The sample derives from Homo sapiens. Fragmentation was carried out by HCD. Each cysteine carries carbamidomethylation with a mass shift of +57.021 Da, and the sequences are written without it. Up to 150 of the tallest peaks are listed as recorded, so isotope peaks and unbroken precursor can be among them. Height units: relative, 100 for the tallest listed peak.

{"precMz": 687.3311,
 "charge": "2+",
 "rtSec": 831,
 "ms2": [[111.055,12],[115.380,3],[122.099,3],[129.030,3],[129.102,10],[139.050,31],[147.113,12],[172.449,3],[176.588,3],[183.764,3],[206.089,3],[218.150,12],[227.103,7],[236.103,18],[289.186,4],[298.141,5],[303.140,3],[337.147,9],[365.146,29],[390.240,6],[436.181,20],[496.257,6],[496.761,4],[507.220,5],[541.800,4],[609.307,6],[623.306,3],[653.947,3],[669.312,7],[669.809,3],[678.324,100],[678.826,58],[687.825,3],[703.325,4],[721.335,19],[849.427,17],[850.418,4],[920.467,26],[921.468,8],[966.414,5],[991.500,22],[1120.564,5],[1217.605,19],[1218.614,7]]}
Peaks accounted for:
147.113: y1 +K
218.150: y2 +A
289.186: y3 +A
390.240: y4 +T
721.335: y7 +SDE
849.427: y8 +K
920.467: y9 +A
991.500: y10 +A
496.257: y10++
1120.564: y11 +E
1217.605: y12 +P
609.307: y12++
129.102: y1-H2O
703.325: y7-H2O
139.050: b2-H2O
236.103: b3-H2O
365.146: b4-H2O
436.181: b5-H2O
507.220: b6-H2O
966.414: b10-H2O
678.324: precursor-H2O++
227.103: int. PE
298.141: int. PEA
496.761: y10++ iso1
678.826: precursor-H2O++ iso1
921.468: y9 iso1
1218.614: y12 iso1
Ranking:
  [+42.0106]-GGPEAAKSDETAAK | 0.99
Chemical formula: C56H92N16O24
Precursor mass error: +0.4 ppm
Measured neutral mass: 1372.648 Da
Order not fixed by the main ion series: G1-G2, S8-E10